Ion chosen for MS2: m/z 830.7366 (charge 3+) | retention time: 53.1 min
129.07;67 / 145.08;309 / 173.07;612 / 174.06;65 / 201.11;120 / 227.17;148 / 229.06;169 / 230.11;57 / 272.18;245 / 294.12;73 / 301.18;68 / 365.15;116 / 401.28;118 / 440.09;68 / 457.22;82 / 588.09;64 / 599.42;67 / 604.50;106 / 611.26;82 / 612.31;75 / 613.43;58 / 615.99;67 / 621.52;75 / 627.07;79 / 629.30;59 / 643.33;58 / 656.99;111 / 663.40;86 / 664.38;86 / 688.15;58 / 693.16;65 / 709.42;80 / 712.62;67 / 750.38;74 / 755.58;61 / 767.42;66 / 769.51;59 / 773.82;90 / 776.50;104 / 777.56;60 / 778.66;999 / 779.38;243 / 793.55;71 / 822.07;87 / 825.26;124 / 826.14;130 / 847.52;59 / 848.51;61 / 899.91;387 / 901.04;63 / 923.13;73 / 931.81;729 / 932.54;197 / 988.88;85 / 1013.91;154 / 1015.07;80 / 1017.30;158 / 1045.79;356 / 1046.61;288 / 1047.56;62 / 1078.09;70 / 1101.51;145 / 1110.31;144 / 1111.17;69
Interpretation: TAVEGGNPDTMNEKAQALAQVAM(ox)K - 0.99
Share of listed intensity explained: 48%
Protein: Chaperone protein DnaK (dnaK, A0A7Y7QSV5)
Position in protein: 569-592
Precursor neutral mass: 2489.188 Da
Residues whose order the peaks leave open: T1-A2, P8-K14, A15-Q16, A19-Q20, M23-K24
Fragment matches:
129.07;67 "y1-18" / 145.08;309 "a2" / 173.07;612 "b2" / 174.06;65 "none" / 201.11;120 "b4^2" / 227.17;148 "none" / 229.06;169 "none" / 230.11;57 "none" / 272.18;245 "b3" / 294.12;73 "y2" / 301.18;68 "none" / 365.15;116 "y3" / 401.28;118 "b4" / 440.09;68 "none" / 457.22;82 "none" / 588.09;64 "none" / 599.42;67 "none" / 604.50;106 "none" / 611.26;82 "b7-18" / 612.31;75 "none" / 613.43;58 "none" / 615.99;67 "none" / 621.52;75 "none" / 627.07;79 "none" / 629.30;59 "b7" / 643.33;58 "y12-18^2" / 656.99;111 "none" / 663.40;86 "y6" / 664.38;86 "none" / 688.15;58 "none" / 693.16;65 "none" / 709.42;80 "y13^2 or b8-17" / 712.62;67 "none" / 750.38;74 "none" / 755.58;61 "none" / 767.42;66 "none" / 769.51;59 "none" / 773.82;90 "none" / 776.50;104 "y7" / 777.56;60 "y7 M+1" / 778.66;999 "none" / 779.38;243 "none" / 793.55;71 "none" / 822.07;87 "none" / 825.26;124 "none" / 826.14;130 "none" / 847.52;59 "y8" / 848.51;61 "none" / 899.91;387 "none" / 901.04;63 "none" / 923.13;73 "none" / 931.81;729 "y17^2" / 932.54;197 "none" / 988.88;85 "y18^2" / 1013.91;154 "b20^2" / 1015.07;80 "none" / 1017.30;158 "y19^2" / 1045.79;356 "y20^2" / 1046.61;288 "y10" / 1047.56;62 "y10 M+1" / 1078.09;70 "none" / 1101.51;145 "y21-17^2 or y21-18^2" / 1110.31;144 "y21^2" / 1111.17;69 "none"

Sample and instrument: The study's record names Rhizobium sp. Leaf68 and Sphingomonas sp. Leaf257. The enzyme used for digestion was trypsin. Instrument used: Orbitrap Fusion. Fragmentation used: HCD. Expect fragment mass errors of up to 0.5 m/z.